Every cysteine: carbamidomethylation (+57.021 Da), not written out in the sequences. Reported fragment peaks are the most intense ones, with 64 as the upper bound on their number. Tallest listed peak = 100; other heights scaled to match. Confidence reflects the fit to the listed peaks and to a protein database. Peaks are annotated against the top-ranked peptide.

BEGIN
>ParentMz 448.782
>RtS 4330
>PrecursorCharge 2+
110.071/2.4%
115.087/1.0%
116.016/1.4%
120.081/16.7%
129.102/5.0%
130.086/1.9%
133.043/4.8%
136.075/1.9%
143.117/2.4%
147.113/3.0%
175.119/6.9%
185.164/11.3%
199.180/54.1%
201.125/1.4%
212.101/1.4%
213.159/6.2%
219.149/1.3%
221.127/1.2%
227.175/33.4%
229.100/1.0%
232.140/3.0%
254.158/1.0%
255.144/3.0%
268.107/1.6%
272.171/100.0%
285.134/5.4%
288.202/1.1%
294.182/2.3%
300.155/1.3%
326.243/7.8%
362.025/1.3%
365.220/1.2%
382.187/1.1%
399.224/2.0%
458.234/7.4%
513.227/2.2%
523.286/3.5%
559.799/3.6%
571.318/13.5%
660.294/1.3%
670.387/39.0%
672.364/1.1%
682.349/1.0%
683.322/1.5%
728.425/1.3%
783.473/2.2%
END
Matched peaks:
175.12  y1
185.16  int. IV-CO
199.18  a2
213.16  int. IV
227.18  b2
254.16  y2-H2O
255.14  y2-NH3
272.17  y2
300.16  int. IAD
326.24  b3
399.22  int. VIAD
458.23  y4
571.32  y5
670.39  y6
783.47  y7
Proposed peptide: LIVIADPR - near certain
Modified residues: none | Theoretical neutral mass: 895.5491 Da | Share of listed intensity explained: 78% | Bond coverage: 6 of 7 | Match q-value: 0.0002 | Residues whose order the peaks leave open: A5-D6
Another precursor seems to contribute: FHPMFCGTAFK (3+), giving y1 147.11, b2 285.13, y2 294.18, y3 365.22, b3 382.19, b4 513.23, y5 523.29, b5 660.29

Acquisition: The peptides come from proteins digested with trypsin. Fragmentation: HCD; instrument: Orbitrap Exploris 480.